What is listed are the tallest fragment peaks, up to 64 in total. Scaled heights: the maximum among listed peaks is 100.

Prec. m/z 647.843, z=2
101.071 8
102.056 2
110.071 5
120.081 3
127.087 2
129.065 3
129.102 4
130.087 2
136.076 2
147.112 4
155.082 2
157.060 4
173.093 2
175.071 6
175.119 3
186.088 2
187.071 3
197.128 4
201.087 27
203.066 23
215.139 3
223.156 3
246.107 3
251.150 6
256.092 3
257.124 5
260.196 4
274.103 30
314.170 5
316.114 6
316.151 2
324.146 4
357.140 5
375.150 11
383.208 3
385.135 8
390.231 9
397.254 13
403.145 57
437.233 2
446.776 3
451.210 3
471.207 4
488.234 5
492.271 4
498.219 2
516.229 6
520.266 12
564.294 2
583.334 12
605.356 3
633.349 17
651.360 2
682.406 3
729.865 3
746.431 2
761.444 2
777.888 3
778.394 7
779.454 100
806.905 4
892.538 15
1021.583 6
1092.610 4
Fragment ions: imm. E 102.06, imm. H 110.07, y1-H2O 129.10, y1-NH3 130.09, y1 147.11, internal AE-CO 173.09, a2 175.07, internal DA 187.07, internal PV 197.13, internal AE 201.09, b2 203.07, internal HL-CO 223.16, a3 246.11, internal HL 251.15, b3-H2O 256.09, y2 260.20, b3 274.10, internal AEI 314.17, internal DAE 316.11, internal WH 324.15, a4 375.15, internal PVW 383.21, b4-H2O 385.14, y6++ 390.23, y3 397.25, b4 403.15, y7++ 446.78, a5 488.23, b5-H2O 498.22, b5 516.23, internal PVWH 520.27, y4 583.33, internal PVWHL 633.35, y5 682.41, y6 779.45, y7 892.54, y8 1021.58, y9 1092.61
Peptide call: SDAEIPVWHLK
Match confidence: very high
PTMs: none; Molecular formula: C60H91N15O17; Monoisotopic mass: 1293.6717 Da; Backbone bonds with an ion: 9 of 10; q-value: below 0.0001; Measured neutral mass: 1293.671 Da; Order not shown by the fragments: S1-D2

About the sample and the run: Taxon: Marchantia polymorpha. Sample conditions: run type: fraction series; material: thallus with rhizoids; pooled conditions: Tak-1, Tak-2, Mpfer-1, Mpmri-1; extract: strong cation exchange fractionation; fraction: SCX fraction 8. Proteolytic enzyme: trypsin. The instrument in this experiment was Q Exactive Plus; ions were fragmented by HCD.